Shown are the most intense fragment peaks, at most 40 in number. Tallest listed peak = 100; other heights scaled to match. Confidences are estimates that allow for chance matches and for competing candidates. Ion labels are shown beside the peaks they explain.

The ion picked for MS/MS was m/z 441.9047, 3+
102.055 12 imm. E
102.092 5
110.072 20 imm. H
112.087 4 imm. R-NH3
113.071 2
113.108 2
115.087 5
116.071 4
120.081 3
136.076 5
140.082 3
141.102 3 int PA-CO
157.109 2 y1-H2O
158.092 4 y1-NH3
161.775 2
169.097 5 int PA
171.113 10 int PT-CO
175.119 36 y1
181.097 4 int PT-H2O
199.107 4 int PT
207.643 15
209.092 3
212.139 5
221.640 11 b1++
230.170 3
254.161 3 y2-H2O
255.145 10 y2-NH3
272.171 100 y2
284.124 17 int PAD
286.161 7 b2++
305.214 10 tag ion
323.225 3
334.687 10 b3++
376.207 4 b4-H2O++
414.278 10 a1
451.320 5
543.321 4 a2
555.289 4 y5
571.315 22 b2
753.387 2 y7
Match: (tmtpro)-HEPTPADPR
Reliability: near certain
Chemical formula: C51[13C]7H91N15[15N]2O18 | Calculated monoisotopic mass: 1322.6904 Da | Precursor mass error: +1.4 ppm | Share of listed intensity explained: 83% | Bond coverage: 6 of 8 | Protein match: Protein NOXP20 (FAM114A1, Q8IWE2) | Residues: 41-49 | Taxon: Homo sapiens | Termini: one end was not made by the enzyme

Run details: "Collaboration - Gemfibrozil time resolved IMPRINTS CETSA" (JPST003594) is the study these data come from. The specimen is from Homo sapiens. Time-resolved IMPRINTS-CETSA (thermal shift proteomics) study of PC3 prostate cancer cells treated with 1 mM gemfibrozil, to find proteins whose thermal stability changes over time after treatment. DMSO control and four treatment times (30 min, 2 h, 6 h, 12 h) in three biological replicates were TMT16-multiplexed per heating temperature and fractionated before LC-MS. PC3 cells treated with gemfibrozil or DMSO, heat-challenged at several temperatures, soluble proteins digested, TMT16 labelled and pooled per temperature, fractionated offline, analysed on a Q Exactive. Experimental condition: strain: PC3; fraction: 17. Digestion was done with trypsin. Setup: Q Exactive, HCD.